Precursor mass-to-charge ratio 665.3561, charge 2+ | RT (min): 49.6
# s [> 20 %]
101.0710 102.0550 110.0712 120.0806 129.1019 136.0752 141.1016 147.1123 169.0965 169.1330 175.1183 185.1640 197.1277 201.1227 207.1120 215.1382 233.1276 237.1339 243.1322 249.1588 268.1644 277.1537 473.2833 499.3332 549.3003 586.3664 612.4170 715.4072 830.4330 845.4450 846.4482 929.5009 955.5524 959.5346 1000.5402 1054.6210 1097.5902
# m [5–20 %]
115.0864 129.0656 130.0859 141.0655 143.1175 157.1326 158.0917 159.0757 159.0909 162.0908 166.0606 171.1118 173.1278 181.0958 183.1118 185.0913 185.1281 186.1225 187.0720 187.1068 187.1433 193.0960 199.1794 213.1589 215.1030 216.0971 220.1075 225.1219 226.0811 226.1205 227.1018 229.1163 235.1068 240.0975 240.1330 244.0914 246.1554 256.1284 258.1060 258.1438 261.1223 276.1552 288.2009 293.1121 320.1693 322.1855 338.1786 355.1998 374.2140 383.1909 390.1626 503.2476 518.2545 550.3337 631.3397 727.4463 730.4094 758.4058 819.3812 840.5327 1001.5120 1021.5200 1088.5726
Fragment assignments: [(102.06, "a1"), (158.09, "y1-NH3"), (175.12, "y1"), (215.14, "a2"), (225.12, "b2-H2O"), (243.13, "b2"), (288.20, "y2"), (758.41, "y6"), (845.45, "y7")]
Sequence: ELELSNENLLR, 90%
Modifications: none
Precursor error: +3.0 ppm
Explained intensity: 11%
Neutral mass: 1328.698 Da
Residues the ladder does not order: E1-L2, E3-L4, N6-L9
Probable co-eluting peptide: YLVDIDIPVKR (2+), giving b2 277.15, y4 499.33, y5 612.42, y8 955.55, y9 1054.62

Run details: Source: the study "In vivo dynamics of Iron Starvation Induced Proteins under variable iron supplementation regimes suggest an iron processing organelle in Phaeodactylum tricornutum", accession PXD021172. Sample origin: Phaeodactylum tricornutum. Cells grown in Mf medium, then 3 days iron-deficient ± 1 µM Ga(III)-DFCH; sonication with digitonin, acetone precipitation, trypsin digestion, ZipTip desalting; nanoLC C18 50 cm, 2 h gradient, Q Exactive Plus, HCD Top20 DDA. Proteins were digested with trypsin. MS instrument: Q Exactive Plus.